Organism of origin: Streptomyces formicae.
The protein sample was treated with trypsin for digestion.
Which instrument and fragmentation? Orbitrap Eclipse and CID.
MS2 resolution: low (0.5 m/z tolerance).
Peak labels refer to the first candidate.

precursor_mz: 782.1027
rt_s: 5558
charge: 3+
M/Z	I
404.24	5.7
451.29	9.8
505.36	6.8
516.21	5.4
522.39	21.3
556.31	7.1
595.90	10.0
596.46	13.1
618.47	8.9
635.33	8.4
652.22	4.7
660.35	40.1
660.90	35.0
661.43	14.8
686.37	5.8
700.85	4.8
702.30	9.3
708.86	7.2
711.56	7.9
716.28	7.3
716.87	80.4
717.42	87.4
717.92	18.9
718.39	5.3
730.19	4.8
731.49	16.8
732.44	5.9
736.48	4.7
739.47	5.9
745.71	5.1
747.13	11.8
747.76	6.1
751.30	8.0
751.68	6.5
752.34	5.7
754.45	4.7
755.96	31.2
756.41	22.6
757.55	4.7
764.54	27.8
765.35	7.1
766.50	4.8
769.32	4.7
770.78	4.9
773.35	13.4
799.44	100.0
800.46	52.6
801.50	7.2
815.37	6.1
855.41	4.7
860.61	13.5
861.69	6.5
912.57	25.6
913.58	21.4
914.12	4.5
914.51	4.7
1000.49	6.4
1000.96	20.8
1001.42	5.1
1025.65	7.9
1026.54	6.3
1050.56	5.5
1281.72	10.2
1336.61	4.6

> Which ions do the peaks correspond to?
ion	m/z
y6	702.30
y7 +P	799.44
y8 +L	912.57
y9 +L	1025.65
b1 +[+304.2071]-V	404.24
b2 +T	505.36
b3 +I	618.47
b4 +I	731.49
b5 +E	860.61
b9^2+	595.90
b10^2+ +E	660.35
b11^2+ +L	716.87
b12^2+ +L	773.35
b12-H2O^2+	764.54
b4 iso1	732.44
y7 iso1	800.46
b5 iso1	861.69
y9 iso1	1026.54

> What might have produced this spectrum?
[+304.2071]-VTIIESGDAELLPGELVER, probability 99%

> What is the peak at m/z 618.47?
The ion at m/z 618.47 is b3, corresponding to the first 3 residues (VTI), charge 1+.

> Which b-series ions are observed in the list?
b1, b2, b3, b4, b5, b9, b10, b11 and b12.